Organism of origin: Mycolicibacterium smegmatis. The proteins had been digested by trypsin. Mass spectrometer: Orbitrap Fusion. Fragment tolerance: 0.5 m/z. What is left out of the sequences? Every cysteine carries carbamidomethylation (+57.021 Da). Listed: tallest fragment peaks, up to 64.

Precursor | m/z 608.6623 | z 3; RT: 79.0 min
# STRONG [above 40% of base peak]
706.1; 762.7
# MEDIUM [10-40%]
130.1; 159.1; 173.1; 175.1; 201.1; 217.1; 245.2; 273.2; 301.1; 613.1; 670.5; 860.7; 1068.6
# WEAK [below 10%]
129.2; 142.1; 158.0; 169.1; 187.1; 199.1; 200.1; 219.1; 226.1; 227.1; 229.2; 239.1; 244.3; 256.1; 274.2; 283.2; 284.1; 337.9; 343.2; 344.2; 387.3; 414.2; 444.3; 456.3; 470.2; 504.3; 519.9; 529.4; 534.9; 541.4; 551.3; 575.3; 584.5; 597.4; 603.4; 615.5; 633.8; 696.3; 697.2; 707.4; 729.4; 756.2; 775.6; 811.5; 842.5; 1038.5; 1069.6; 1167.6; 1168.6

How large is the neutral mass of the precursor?
Using (m/z − 1.00728) × 3, the mass is 1822.965 Da.

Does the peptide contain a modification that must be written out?
None.

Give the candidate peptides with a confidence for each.
TVLPFVEGGIDHDGVLR
Estimated confidence: 98%
Also possible: nothing close

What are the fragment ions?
{"173.1": "a2", "201.1": "b2", "175.1": "y1", "756.2": "y14²⁺", "504.3": "y14³⁺", "707.4": "y13²⁺", "584.5": "y11²⁺", "633.8": "y12²⁺ or b12²⁺", "519.9": "y10²⁺", "1038.5": "y10", "1167.6": "y11", "444.3": "y4", "696.3": "y6", "811.5": "y7", "387.3": "y3", "1168.6": "y11 13C"}

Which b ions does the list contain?
b2.